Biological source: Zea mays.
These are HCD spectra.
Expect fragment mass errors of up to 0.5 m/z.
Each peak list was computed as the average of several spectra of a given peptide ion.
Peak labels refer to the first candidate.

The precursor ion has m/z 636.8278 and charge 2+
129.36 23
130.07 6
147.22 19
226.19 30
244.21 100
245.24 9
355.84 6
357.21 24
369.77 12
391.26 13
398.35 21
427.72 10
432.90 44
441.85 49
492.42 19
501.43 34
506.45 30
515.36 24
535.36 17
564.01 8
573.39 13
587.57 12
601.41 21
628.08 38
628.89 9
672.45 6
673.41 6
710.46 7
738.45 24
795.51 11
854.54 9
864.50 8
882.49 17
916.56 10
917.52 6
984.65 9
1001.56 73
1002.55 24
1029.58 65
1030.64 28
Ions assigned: [(147.22, "y(1)"), (244.21, "y(2)"), (391.26, "y(3)"), (535.36, "y(5)"), (672.45, "y(6)"), (916.56, "y(8)"), (357.21, "b(3)"), (601.41, "b(5)"), (738.45, "b(6)"), (369.77, "b(6)^2"), (795.51, "b(7)"), (398.35, "b(7)^2"), (882.49, "b(8)"), (441.85, "b(8)^2"), (1029.58, "b(9)"), (515.36, "b(9)^2"), (564.01, "b(10)^2"), (130.07, "y(1)-NH3"), (226.19, "y(2)-H2O"), (864.50, "b(8)-H2O"), (573.39, "a(5)"), (710.46, "a(6)"), (1001.56, "a(9)"), (628.08, "precursor-H2O^2"), (917.52, "y(8) iso1"), (1030.64, "b(9) iso1")]
Sequences that fit:
1. RAEPFHGSFPK 99%
Calculated mass: 1271.6411 Da; Residues whose order the peaks leave open: R1-E3, P4-F5